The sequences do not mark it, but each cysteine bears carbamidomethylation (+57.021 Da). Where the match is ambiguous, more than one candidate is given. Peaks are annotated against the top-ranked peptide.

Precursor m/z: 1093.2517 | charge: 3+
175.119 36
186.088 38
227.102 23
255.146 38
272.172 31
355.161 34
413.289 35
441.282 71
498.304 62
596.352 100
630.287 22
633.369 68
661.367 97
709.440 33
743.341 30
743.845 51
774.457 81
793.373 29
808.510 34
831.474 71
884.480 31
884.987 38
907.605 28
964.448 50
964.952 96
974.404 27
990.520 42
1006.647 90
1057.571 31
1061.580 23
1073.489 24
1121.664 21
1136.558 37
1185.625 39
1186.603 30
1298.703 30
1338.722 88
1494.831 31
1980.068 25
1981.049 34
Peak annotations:
- y1 +R, 175.119
- y2 +P, 272.172
- y6, 596.352
- y7 +I, 709.440
- y8 +V, 808.510
- y10 +VV, 1006.647
- y11 +D, 1121.664
- y13 +GC, 1338.722
- y14 +K(+28.03), 1494.831
- y16++ +CL, 884.480
- y18 +PD, 1980.068
- y18++, 990.520
- b2 +AN, 186.088
- b4 +VK(+28.03), 441.282
- b5 +G, 498.304
- b6 +Y, 661.367
- b7 +L, 774.457
- b8 +G, 831.474
- b10 +PE, 1057.571
- b11 +Q, 1185.625
- b12 +L, 1298.703
- b20++, 1136.558
- y2-NH3, 255.146
- a4, 413.289
- a6, 633.369
- int PE, 227.102
- int PEQ, 355.161
- y16++ isotope, 884.987
Possible identities:
- ANVK(+28.03)GYLGPEQLPDCLK(+28.03)GCDVVVIPAGVPR: 85%
- another sequence or form: 15%
Chemical formula: C146H241N39O42S2
Calculated mass: 3276.7363 Da
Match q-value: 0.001
Source protein: Malate dehydrogenase, mitochondrial (Mdh2, P08249)
Residues: 75-104

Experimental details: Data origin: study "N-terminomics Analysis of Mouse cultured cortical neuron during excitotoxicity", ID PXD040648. Taxon: Mus musculus. Conditions of this sample: strain: C57BL/6; material: primary cortical neurons (embryonic, 7 days in vitro); medium: neurobasal medium with B27; extract: N-terminal peptide enrichment (TAILS); fraction: fraction 2. The proteins had been digested by trypsin. Precursors were fragmented using HCD; instrument: LTQ Orbitrap.